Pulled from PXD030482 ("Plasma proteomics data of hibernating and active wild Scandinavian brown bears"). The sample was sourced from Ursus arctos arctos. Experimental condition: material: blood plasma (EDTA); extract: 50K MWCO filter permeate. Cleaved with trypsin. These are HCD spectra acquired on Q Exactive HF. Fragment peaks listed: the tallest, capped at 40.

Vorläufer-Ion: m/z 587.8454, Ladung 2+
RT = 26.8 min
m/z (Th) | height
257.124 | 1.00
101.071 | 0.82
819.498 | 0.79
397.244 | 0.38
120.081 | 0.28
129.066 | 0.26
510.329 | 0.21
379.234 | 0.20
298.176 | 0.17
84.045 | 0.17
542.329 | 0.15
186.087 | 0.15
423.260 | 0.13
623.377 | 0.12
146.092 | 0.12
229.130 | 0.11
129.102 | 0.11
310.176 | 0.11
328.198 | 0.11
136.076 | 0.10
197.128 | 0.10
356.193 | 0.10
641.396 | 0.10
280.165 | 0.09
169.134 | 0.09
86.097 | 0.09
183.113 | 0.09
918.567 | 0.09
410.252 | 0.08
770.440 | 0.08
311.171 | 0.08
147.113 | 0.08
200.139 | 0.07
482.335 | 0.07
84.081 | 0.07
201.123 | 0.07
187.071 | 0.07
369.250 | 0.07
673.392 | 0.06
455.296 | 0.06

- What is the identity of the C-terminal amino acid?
  K, lysine.

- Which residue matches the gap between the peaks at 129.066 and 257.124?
  The step is 128.058; glutamine (Q) has residue mass 128.059 and matches it.

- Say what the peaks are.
  m/z 147.113: y1 +K
m/z 310.176: y2 +Y
m/z 423.260: y3 +I
m/z 623.377: y5 +TV
m/z 819.498: y7 +PV
m/z 410.252: y7 2+
m/z 918.567: y8 +V
m/z 129.066: b2 +AG
m/z 257.124: b3 +Q
m/z 356.193: b4 +V
m/z 129.102: y1-H2O
m/z 101.071: a2
m/z 229.130: a3
m/z 328.198: a4
m/z 169.134: VP-CO internal
m/z 183.113: VT-H2O internal
m/z 186.087: GQ internal
m/z 197.128: VP internal
m/z 201.123: VT internal
m/z 280.165: PVT-H2O internal
m/z 298.176: PVT internal
m/z 397.244: VPVT internal
m/z 510.329: PVTVI internal
m/z 673.392: PVTVIY internal
m/z 84.045: imm. Q-NH3
m/z 84.081: imm. K-NH3
m/z 86.097: imm. L/I
m/z 136.076: imm. Y

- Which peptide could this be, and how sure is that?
  AGQVPVTVIYK
Estimated confidence: 0.99

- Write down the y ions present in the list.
  y1, y2, y3, y5, y7 and y8.

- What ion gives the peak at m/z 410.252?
  mz=410.252; ion=y7 2+; description=the last 7 residues (PVTVIYK), charge 2+

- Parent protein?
  Immunoglobulin V-set domain-containing protein (A0A452QCG7, Ursus americanus), residues 31 to 41 (not unique: other genes encoding it, 1).

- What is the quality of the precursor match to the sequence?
  Theoretical m/z 587.8452; mass error +0.4 ppm.